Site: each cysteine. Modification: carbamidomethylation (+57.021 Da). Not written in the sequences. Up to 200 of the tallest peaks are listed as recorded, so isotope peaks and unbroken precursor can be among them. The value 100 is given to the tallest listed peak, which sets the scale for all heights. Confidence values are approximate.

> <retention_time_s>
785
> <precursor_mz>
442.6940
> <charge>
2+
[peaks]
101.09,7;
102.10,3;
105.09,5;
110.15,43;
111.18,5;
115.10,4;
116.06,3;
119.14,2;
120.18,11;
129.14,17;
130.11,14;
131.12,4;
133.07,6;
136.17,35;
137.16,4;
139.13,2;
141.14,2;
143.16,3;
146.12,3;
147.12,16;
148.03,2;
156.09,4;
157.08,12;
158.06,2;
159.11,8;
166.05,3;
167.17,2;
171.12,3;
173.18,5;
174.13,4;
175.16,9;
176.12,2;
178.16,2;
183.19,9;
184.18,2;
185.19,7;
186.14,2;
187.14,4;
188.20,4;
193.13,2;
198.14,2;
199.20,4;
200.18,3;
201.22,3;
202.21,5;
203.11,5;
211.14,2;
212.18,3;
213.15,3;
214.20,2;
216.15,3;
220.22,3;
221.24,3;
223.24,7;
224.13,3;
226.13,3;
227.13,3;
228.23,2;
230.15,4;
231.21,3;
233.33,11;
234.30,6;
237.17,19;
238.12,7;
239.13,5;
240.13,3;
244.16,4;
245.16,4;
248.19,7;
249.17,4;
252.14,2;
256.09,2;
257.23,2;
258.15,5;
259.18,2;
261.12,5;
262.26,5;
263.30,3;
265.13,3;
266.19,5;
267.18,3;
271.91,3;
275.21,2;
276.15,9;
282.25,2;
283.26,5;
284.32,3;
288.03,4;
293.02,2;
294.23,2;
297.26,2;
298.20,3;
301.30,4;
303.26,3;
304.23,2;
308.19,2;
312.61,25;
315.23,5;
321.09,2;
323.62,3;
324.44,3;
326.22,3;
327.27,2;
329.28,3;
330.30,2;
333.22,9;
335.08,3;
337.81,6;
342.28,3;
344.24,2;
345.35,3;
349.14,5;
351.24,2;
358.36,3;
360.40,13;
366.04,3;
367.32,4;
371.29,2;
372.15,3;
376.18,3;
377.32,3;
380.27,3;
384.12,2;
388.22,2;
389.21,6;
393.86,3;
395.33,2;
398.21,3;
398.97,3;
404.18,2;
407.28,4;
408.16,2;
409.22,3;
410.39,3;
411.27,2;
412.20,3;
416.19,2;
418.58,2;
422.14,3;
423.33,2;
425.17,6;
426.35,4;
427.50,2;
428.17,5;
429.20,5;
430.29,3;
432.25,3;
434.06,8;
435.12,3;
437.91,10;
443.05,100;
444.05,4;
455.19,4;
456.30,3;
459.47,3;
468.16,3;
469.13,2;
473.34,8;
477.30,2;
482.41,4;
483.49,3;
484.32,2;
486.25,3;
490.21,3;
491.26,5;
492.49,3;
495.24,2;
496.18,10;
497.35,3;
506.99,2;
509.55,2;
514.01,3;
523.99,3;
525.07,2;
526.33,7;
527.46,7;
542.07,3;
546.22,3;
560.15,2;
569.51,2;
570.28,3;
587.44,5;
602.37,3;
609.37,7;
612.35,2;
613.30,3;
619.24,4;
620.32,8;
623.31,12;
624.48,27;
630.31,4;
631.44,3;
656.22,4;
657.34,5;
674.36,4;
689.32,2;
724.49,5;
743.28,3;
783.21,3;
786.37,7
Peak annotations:
y(1) 147.12
y(3) 333.22
y(4) 496.18
y(5) 609.37
b(3) 389.21
y(1)-H2O 129.14
a(1) 133.07
y(2) or b(2) 276.15
imm. Y 136.17
y(4) 13C 497.35
Candidates: {"CDLYGEK": "98%"}
Mods: only the fixed ones | Molecular formula: C37H57N9O14S | Precursor error: -1.3 ppm | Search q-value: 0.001 | Species: Homo sapiens

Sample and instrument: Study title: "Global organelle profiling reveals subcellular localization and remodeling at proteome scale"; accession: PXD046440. Species listed for the study: Homo sapiens and Human coronavirus OC43. The sample: strain: HEK293; material: cells. Proteins were subjected to digestion with trypsin. Precursors were fragmented using HCD; instrument: Orbitrap Fusion Lumos. Fragments were measured at unit resolution, so match them within 0.5 m/z.